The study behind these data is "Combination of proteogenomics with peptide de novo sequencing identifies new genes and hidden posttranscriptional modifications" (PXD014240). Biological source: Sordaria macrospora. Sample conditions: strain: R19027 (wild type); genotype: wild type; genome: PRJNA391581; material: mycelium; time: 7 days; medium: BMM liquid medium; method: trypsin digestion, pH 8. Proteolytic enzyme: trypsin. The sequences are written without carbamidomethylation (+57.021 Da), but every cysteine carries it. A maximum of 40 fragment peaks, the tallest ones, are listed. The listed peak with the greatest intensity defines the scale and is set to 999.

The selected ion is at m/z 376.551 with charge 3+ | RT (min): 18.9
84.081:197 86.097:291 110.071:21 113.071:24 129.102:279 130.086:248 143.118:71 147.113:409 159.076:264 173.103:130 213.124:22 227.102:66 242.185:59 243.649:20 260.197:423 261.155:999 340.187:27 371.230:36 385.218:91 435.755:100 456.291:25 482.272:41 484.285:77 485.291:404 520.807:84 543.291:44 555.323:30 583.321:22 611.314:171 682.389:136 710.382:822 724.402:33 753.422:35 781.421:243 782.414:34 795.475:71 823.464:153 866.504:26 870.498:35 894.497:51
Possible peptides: {"SAVERVPEIK": "99%"}
Chemical formula: C49H86N14O16 | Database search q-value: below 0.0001 | Protein's organism: Sordaria macrospora | Residues whose order the peaks leave open: P7-E8
What each peak is: 84.081 = immonium K-NH3 | 86.097 = immonium L/I | 129.102 = y1-H2O | 130.086 = y1-NH3 | 147.113 = y1 | 159.076 = b2 | 242.185 = y2-H2O | 243.649 = y4²⁺ | 260.197 = y2 | 340.187 = int PEI | 371.230 = y6²⁺ | 385.218 = int VER | 435.755 = y7²⁺ | 482.272 = b9-H2O²⁺ | 484.285 = int VERV | 485.291 = y8²⁺ | 520.807 = y9²⁺ | 543.291 = b5 | 870.498 = y7